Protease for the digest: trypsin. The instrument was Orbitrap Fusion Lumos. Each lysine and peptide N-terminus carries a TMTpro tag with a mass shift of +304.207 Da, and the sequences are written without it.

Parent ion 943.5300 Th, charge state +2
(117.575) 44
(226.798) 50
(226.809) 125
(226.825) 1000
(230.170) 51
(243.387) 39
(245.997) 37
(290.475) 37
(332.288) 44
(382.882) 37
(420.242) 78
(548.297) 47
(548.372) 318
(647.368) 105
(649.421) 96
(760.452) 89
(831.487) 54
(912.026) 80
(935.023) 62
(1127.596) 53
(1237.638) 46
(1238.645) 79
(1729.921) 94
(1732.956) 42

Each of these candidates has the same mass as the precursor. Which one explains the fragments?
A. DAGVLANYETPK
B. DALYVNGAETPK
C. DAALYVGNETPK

The answer is DAGVLANYETPK, option A.

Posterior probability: 0.99
Peak identities:
mz,ion
548.372,y2+
649.421,y3+
420.242,b1+
548.297,b3+
647.368,b4+
760.452,b5+
831.487,b6+
1237.638,b9+
935.023,prec-NH3++